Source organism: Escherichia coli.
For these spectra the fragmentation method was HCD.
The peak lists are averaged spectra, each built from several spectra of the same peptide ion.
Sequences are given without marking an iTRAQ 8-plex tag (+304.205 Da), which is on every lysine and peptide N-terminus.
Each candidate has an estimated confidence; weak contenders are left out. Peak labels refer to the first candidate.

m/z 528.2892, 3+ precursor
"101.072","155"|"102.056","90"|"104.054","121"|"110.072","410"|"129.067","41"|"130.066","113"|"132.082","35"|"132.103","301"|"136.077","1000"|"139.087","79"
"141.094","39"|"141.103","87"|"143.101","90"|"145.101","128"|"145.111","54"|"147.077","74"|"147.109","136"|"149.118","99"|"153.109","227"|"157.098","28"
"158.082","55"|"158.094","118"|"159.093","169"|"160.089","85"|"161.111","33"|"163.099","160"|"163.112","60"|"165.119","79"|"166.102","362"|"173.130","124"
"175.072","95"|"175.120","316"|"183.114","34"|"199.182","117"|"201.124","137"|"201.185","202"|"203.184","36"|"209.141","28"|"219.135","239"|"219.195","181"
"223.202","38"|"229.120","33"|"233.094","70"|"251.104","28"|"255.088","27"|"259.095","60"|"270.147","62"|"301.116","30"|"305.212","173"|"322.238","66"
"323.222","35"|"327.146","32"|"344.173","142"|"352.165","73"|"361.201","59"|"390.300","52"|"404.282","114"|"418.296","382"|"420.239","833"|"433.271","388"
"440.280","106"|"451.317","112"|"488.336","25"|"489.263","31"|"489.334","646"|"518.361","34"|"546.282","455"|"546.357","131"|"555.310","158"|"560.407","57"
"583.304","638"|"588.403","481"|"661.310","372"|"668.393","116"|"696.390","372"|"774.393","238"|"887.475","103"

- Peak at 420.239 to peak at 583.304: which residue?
  Gap of 163.065 observed, consistent with residue mass 163.063 for tyrosine (Y).

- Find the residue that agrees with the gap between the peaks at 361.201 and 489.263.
  The gap equals 128.062 and corresponds to glutamine (Q), which has a residue mass of 128.059.

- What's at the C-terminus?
  Residue: arginine (R).

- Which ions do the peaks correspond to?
    175.12 y1+ +R
  361.20 y2+ +W
  489.26 y3+ +Q
  546.28 y4+ +G
  661.31 y5+ +D
  774.39 y6+ +I
  887.48 y7+ +L
  420.24 b1+ +D
  583.30 b2+ +Y
  696.39 b3+ +L
  158.09 y1-NH3+
  344.17 y2-NH3+
  555.31 a2+
  668.39 a3+
  201.12 internal-ID-CO
  229.12 internal-ID
  301.12 internal-DGQ
  101.07 Imm-Q
  136.08 Imm-Y
  159.09 Imm-W
  305.21 whole tag

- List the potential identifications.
  - DYLLIDGQWR [firm]

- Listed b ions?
  b1, b2 and b3.

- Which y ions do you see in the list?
  y1, y2, y3, y4, y5, y6 and y7.

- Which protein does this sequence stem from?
  [Ribosomal protein uS5]-alanine N-acetyltransferase (rimJ, P0A948), residues 169 to 178.